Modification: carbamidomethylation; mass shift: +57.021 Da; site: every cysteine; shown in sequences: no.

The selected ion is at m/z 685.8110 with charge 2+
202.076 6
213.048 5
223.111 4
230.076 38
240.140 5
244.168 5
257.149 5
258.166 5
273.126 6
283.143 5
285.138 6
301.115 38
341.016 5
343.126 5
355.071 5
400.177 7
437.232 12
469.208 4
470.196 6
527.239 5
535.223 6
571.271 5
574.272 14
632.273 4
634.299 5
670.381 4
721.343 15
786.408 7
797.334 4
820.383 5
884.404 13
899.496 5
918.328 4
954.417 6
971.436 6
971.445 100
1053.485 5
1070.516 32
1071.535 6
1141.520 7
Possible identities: {"DNAVSYFHFDR": "99%"}
Elemental formula: C62H83N17O19; Monoisotopic mass: 1369.6051 Da; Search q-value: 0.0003; Precursor neutral mass: 1369.607 Da; Order not shown by the fragments: D1-N2, H8-R11
Assigned peaks: y4 (574.272), y5 +F (721.343), y6 +Y (884.404), y7 +S (971.436), y8 +V (1070.516), y9(2+) +A (571.271), b2 +DN (230.076), b3 +A (301.115), b4 +V (400.177), b7 +SYF (797.334), y7-17 (954.417), y8-17 (1053.485), y8-17(2+) (527.239), b2-17 (213.048), b5-18 (469.208), b5-17 (470.196), b6-18 (632.273)

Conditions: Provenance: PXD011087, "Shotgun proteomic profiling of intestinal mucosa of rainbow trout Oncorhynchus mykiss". Material from Oncorhynchus mykiss was analysed. Conditions of this sample: material: posterior intestinal mucosa; treatment: Yersinia ruckeri biotype 2 (A7959-11) bath exposure; time: 3 days post exposure; extract: FASP tryptic digest. The proteins were cleaved with trypsin. Source instrument: TripleTOF 5600.